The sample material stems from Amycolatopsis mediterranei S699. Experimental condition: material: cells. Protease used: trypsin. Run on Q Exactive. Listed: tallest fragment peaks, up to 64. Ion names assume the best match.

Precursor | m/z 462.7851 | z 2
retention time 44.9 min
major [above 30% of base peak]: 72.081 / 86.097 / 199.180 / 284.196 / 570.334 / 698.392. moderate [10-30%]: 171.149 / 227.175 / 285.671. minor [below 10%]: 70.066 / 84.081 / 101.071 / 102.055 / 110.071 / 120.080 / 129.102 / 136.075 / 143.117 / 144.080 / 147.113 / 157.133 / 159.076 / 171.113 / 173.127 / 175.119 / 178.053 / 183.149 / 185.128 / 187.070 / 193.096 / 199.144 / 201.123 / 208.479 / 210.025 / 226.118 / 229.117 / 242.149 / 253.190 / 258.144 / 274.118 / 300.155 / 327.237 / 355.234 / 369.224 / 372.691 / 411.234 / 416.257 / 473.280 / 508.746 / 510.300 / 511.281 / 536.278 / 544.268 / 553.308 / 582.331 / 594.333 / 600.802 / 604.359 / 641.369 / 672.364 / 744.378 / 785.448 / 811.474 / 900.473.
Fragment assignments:
  175.119 y1 +R
  416.257 y4 +AGL
  473.280 y5 +G
  570.334 y6 +P
  285.671 y6(2+)
  641.369 y7 +A
  698.392 y8 +G
  811.474 y9 +L
  227.175 b2 +LL
  284.196 b3 +G
  355.234 b4 +A
  553.308 y6-NH3
  199.180 a2
  327.237 a4
  143.117 int. LG-CO
  171.113 int. LG
  226.118 int. GAP
  242.149 int. LGA
  70.066 immonium P
  86.097 immonium L/I
Candidate: LLGAPGAGLR, very high
Monoisotopic mass: 923.5553 Da
Mass error: +0.4 ppm
Share of listed intensity explained: 72%
Protein match: Acyl-CoA dehydrogenase domain-containing protein (RAM_43275, A0A9R0P6I2)
Measured neutral mass: 923.556 Da
Stretches of unproven order: A7-L9